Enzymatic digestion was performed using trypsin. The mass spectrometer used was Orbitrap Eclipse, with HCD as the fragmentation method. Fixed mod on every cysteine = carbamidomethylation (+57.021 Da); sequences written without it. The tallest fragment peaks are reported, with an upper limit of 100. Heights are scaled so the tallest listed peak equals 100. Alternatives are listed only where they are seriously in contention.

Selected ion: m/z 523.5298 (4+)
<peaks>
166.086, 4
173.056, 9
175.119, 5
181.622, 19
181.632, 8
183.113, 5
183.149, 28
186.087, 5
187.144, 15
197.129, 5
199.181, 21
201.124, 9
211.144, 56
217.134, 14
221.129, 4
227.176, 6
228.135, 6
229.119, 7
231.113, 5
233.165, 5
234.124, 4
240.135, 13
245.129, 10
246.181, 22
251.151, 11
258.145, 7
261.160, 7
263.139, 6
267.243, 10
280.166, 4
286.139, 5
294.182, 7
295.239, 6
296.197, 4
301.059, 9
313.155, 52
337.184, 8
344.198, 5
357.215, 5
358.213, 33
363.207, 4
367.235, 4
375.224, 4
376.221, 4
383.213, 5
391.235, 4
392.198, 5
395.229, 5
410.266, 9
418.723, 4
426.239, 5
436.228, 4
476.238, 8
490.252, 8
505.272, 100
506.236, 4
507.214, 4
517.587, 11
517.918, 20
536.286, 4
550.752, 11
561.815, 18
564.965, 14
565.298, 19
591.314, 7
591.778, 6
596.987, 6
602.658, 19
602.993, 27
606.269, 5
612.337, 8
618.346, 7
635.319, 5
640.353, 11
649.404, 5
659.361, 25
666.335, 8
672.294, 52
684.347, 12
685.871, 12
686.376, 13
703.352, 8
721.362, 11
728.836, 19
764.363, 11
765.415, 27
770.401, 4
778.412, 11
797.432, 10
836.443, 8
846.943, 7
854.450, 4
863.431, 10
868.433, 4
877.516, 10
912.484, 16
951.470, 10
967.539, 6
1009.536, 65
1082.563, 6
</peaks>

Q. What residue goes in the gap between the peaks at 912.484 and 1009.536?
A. The interval measures 97.052 and matches proline (P), residue mass 97.053.

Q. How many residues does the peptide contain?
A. Residues: 18.

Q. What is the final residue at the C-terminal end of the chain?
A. It is lysine (K).

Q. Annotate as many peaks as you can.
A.
b2+: 173.06
y2+: 246.18
a3+: 258.15
b3+: 286.14
y8+++: 337.18
y3-H2O+: 357.22
int. LPF: 358.21
y3+: 375.22
y6++: 383.21
int. PFF: 392.20
int. LHGQ: 436.23
b9-H2O++: 476.24
y4+: 490.25
y8++: 505.27
b5+: 536.29
y9++: 561.82
y14+++: 564.97
y14+++ M+1: 565.30
y15+++: 602.66
y15+++ M+1: 602.99
y10++: 612.34
y5+: 618.35
int. PFFKD: 635.32
y16+++: 640.35
y17+++: 659.36
y11++: 685.87
y11++ M+1: 686.38
b7-H2O+: 703.35
b7+: 721.36
int. PFFKDE: 764.36
y6+: 765.42
y13++: 778.41
y14++: 846.94
b8+: 868.43
y7+: 912.48
b9-H2O+: 951.47
y8+: 1009.54
b10+: 1082.56

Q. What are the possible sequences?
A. N(deam)GLLHGQFTLPFFKDEVK
Assignment confidence: high, 98%